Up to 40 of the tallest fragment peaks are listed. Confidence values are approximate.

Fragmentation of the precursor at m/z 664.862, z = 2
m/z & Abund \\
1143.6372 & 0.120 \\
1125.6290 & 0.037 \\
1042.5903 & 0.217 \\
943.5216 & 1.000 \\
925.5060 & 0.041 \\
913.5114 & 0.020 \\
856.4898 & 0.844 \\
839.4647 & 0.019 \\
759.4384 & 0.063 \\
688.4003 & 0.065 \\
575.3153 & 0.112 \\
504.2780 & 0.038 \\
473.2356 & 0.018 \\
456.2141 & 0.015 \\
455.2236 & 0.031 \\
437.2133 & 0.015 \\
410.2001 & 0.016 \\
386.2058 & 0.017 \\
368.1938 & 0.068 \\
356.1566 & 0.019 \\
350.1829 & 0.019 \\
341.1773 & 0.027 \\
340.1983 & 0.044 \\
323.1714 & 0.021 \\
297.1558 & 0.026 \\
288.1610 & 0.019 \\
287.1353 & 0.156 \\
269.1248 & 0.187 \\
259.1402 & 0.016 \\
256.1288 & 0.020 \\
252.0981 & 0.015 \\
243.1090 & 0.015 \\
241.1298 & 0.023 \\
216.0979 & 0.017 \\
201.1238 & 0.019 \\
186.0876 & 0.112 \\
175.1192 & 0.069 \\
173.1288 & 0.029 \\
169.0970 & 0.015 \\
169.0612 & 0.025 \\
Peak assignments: y1 +R (175.12), y4 +TID (504.28), y5 +A (575.32), y6 +I (688.40), y7 +A (759.44), y8 +P (856.49), y9 +S (943.52), y10 +V (1042.59), y11 +T (1143.64), b2 +AN (186.09), b3 +T (287.14), b4 +V (386.21), b5 +S (473.24), y8-NH3 (839.46), y9-H2O (925.51), y11-H2O (1125.63), b2-NH3 (169.06), b3-H2O (269.12), b4-H2O (368.19), b5-H2O (455.22), b5-NH3 (456.21), a3 (259.14), PA internal (169.10), TV-CO internal (173.13), TV internal (201.12), NT internal (216.10), SPA internal (256.13)
Match: ANTVSPAIATIDR
Estimated confidence: 99%
Other possibilities: -
Mods: none
Elemental formula: C56H97N17O20
Cleavages seen: 9 of 12
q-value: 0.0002
Protein match: Transforming acidic coiled-coil-containing protein 3-like (LOC113498927, A0A7E5W2Z6)
Protein's organism: Trichoplusia ni
Neutral mass: 1327.709 Da

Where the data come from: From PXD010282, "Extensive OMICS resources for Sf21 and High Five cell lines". The study's record names Spodoptera frugiperda and Trichoplusia ni. Sample conditions: strain: High Five; material: cells; extract: tryptic peptides, high pH reversed-phase prefractionated; method: MaxQuant Andromeda peak list, HCD FTMS. Peptides were generated by digestion with trypsin. Peaks come from MaxQuant's processed lists, in which most multiply charged fragments are given as 1+.